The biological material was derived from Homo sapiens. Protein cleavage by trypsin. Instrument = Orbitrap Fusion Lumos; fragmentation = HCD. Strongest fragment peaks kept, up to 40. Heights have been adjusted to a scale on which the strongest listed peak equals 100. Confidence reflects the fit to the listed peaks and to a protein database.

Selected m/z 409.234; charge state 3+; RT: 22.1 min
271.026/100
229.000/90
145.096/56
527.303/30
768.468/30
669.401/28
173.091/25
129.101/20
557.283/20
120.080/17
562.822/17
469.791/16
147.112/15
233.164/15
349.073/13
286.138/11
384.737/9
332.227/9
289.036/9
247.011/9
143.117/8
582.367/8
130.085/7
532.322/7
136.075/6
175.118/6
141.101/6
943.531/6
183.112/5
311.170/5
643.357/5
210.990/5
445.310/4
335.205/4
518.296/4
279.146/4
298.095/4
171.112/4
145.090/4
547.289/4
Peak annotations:
129.10 y1-H2O
130.09 y1-NH3
143.12 int. GI-CO
145.10 a2
147.11 y1
171.11 int. GI
173.09 b2
286.14 int. DGI
332.23 y2
335.21 y5 2+
384.74 y6 2+
445.31 y3
469.79 y8 2+
518.30 y9-H2O 2+
527.30 y9 2+
562.82 y10 2+
582.37 y4
669.40 y5
768.47 y6
Peptide call: TADGIVSHLK(cam)K
Match probability: 90%
Modified residues: carbamidomethylation on K10
Share of listed intensity explained: 48%
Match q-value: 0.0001
Protein: Protein disulfide-isomerase A3 (PDIA3, P30101)
Protein positions: 120-130
Species: Homo sapiens
Measured neutral mass: 1224.680 Da
Order not shown by the fragments: G4-I5